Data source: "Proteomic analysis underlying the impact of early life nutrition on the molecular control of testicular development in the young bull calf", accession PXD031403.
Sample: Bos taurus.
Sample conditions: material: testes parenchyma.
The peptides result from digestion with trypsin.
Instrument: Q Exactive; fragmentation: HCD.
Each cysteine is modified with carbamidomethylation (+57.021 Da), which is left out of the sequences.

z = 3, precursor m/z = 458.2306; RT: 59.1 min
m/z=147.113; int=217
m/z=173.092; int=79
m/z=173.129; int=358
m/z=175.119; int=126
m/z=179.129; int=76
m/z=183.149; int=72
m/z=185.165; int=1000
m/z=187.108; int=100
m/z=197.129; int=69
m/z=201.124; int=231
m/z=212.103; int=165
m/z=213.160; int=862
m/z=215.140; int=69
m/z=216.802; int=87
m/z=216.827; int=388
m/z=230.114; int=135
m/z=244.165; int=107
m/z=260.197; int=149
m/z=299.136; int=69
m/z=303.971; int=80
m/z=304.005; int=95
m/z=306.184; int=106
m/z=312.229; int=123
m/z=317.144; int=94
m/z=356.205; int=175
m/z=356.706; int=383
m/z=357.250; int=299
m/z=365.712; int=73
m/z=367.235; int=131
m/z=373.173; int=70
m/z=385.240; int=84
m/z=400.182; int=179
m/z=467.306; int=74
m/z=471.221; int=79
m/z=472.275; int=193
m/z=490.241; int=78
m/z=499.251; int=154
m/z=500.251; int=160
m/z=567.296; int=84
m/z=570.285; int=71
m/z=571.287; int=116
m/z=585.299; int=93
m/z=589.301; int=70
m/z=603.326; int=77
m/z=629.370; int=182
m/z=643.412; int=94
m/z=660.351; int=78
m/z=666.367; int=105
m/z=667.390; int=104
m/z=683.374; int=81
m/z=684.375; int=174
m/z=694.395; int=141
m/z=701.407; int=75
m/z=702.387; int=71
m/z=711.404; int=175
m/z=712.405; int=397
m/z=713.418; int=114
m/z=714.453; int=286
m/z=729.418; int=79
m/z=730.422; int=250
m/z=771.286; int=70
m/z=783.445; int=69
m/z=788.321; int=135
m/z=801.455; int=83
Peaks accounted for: 147.11 y1, 260.20 y2, 357.25 y3, 179.13 y3^2, 472.28 y4, 373.17 b3, 788.32 b6
Peptide call: KEDWNDIDPIK [90%]
Formula: C61H93N15O21 | Calculated mass: 1371.6670 Da | Matched intensity: 11% | Protein's organism: Bos taurus | Observed mass: 1371.670 Da | Order not shown by the fragments: K1-D3, W4-D6